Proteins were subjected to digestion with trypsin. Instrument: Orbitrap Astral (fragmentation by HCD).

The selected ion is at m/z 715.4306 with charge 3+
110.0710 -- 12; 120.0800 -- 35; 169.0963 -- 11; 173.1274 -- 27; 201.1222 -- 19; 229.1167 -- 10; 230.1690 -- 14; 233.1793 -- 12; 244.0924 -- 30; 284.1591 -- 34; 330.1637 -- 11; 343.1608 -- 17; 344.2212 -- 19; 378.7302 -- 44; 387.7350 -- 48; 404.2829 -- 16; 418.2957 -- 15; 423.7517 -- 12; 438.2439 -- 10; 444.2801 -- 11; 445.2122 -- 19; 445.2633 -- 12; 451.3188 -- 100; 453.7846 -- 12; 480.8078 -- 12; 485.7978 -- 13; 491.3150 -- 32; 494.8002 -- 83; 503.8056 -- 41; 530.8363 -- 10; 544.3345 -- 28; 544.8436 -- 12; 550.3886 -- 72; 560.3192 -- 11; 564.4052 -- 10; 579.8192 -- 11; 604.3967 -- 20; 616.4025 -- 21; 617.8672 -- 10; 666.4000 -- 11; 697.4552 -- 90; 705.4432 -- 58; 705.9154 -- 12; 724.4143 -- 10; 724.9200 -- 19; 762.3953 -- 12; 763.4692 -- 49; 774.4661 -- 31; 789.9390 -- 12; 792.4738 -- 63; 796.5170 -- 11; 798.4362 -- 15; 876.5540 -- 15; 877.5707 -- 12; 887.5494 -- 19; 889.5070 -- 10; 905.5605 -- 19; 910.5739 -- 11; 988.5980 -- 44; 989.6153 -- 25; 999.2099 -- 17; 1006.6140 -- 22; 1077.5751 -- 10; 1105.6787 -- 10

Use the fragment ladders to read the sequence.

The precursor's neutral mass is 2143.270 Da, given m/z 715.4306 and charge 3+.

y ions, from the C-terminus, starting at water plus a proton (19.018):
y1 451.3188: +432.3010 = K(+304.21)
y2 550.3886: +99.0698 = V
y3 697.4552: +147.0666 = F
y4 796.5170: +99.0618 = V
y5 910.5739: +114.0569 = N
Taking the last y ion from MH+ leaves 1233.70 = a gap (residues unknown)

b ladder, read from the N-terminal end, beginning with a proton (1.007):
b1 404.2829: +403.2756 = V with the terminal +304.21
b2 491.3150: +87.0321 = S
b3 604.3967: +113.0817 = L/I
b4 705.4432: +101.0465 = T
b5 792.4738: +87.0306 = S
b6 905.5605: +113.0867 = L/I
b7 1006.6140: +101.0535 = T
b8 1105.6787: +99.0647 = V

Across the two ladders, b 1105.6787 to the complement of y 910.5739: 129.03 = E

The matching sequence is (+304.21)-VSITSITVENVFVK(+304.21), which has a calculated mass of 2143.275 Da. The ladders do not distinguish L from I.

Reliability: confident
Assigned peaks:
m/z 120.0800: imm F
m/z 173.1274: internal SI-CO
m/z 201.1222: internal SI
m/z 229.1167: internal VE
m/z 244.0924: internal EN
m/z 330.1637: internal TVE
m/z 343.1608: internal VEN
m/z 404.2829: b_1
m/z 451.3188: y_1
m/z 491.3150: b_2
m/z 550.3886: y_2
m/z 604.3967: b_3
m/z 697.4552: y_3
m/z 705.4432: b_4
m/z 774.4661: b_5-H2O
m/z 792.4738: b_5
m/z 796.5170: y_4
m/z 877.5707: a_6
m/z 887.5494: b_6-H2O
m/z 905.5605: b_6
m/z 910.5739: y_5
m/z 988.5980: b_7-H2O
m/z 1006.6140: b_7
m/z 1105.6787: b_8